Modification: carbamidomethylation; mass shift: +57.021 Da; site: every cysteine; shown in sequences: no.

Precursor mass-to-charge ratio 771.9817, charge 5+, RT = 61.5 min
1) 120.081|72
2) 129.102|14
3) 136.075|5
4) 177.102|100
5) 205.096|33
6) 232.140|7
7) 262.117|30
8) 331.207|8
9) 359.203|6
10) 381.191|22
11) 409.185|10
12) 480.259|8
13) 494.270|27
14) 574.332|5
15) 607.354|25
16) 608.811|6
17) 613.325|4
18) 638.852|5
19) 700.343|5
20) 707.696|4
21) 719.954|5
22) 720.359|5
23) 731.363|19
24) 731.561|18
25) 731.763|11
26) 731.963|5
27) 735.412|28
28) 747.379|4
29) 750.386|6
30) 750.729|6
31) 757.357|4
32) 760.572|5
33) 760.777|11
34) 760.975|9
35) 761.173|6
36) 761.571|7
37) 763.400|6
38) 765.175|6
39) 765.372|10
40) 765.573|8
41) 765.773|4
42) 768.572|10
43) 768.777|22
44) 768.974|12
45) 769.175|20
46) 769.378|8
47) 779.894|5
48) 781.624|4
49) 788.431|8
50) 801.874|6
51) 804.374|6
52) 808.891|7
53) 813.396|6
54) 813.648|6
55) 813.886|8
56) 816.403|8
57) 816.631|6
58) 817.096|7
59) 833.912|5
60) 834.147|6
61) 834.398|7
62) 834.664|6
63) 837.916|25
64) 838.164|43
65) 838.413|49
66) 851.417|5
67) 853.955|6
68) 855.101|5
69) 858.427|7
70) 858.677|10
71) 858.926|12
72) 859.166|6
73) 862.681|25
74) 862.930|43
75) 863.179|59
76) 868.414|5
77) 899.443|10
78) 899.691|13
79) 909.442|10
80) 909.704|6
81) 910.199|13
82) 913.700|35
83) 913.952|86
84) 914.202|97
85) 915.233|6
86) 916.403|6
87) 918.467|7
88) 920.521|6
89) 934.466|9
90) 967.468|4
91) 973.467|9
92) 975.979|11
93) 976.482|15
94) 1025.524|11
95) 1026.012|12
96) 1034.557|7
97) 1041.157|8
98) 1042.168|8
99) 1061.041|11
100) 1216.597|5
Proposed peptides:
#1 GFGFVSFERHEDAQKAVDEMNGKELNGKQIYVGR	0.99
PTMs: none; Chemical formula: C169H259N49O53S; Precursor error: -2.0 ppm; Measured neutral mass: 3854.872 Da
Assigned peaks: 232.140 y2, 331.207 y3, 494.270 y4, 607.354 y5, 735.412 y6, 920.521 y8, 1034.557 y9, 574.332 y10^2+, 638.852 y11^2+, 788.431 y14^2+, 853.955 y15^2+, 918.467 y16^2+, 975.979 y17^2+, 1025.524 y18^2+, 1061.041 y19^2+, 707.696 y19^3+, 750.386 y20^3+, 855.101 y23^3+, 760.572 y33^5+, 205.096 b2, 262.117 b3, 409.185 b4, 804.374 b14^2+, 868.414 b15^2+, 1041.157 b28^3+, 967.468 y17-NH3^2+, 177.102 a2, 381.191 a4, 768.572 precursor-NH3^5+, 120.081 imm. F, 136.075 imm. Y, 760.777 y33^5+ iso1, 760.975 y33^5+ iso2, 761.173 y33^5+ iso3, 768.777 precursor-NH3^5+ iso1, 768.974 precursor-NH3^5+ iso2, 769.175 precursor-NH3^5+ iso3, 976.482 y17^2+ iso1

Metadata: The biological material was derived from Homo sapiens. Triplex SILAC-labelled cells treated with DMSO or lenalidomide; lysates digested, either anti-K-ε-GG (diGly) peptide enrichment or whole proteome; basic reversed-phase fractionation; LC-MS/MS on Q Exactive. Conditions of this sample: extract: whole proteome; method: triplex SILAC (light/medium/heavy), basic reversed-phase fractionation, Q Exactive; silac mix: light lenalidomide 1 uM, medium lenalidomide 10 uM, heavy DMSO; fraction: 15. Cleaved with trypsin. Fragmented using HCD.